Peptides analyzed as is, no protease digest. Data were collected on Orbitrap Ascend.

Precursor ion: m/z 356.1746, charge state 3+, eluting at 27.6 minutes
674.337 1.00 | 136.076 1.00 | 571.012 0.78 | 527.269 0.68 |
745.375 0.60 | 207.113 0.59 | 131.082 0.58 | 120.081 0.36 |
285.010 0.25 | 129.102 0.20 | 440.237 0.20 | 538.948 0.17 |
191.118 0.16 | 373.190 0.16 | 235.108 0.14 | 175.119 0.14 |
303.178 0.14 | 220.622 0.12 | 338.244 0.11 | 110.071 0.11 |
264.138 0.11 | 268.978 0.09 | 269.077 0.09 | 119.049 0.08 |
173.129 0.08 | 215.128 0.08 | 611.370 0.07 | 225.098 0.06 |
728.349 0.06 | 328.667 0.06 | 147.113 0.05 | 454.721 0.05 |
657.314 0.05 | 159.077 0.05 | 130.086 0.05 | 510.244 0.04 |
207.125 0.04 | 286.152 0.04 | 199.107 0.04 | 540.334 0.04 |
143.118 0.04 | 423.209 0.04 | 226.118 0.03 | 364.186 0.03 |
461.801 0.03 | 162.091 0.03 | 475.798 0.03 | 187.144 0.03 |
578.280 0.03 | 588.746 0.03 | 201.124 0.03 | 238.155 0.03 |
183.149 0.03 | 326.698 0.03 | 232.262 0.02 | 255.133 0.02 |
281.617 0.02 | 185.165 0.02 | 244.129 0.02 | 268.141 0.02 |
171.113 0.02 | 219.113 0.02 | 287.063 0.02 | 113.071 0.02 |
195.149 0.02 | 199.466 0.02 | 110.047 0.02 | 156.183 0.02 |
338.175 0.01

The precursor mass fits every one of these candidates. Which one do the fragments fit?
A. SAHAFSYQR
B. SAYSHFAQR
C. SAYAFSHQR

The answer is C, SAYAFSHQR. In terms of matched b and y ions, the counts are 4 for A, 6 for B and 11 for C.

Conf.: high, 99%
Assignments: Imm-H (110.071), Imm-F (120.081), a2+ (131.082), Imm-Y (136.076), b2+ (159.077), y1+ (175.119), int. AF-CO (191.118), int. AY-CO (207.113), int. AF (219.113), y3++ (220.622), int. SH (225.098), int. AY (235.108), y4-H2O++ (255.133), y4++ (264.138), y2-NH3+ (286.152), y2+ (303.178), y5-H2O++ (328.667), y6-H2O++ (364.186), y6++ (373.190), y3-NH3+ (423.209), y3+ (440.237), y7++ (454.721), y4-NH3+ (510.244), y4+ (527.269), y5-NH3+ (657.314), y5+ (674.337), y6-NH3+ (728.349), y6+ (745.375)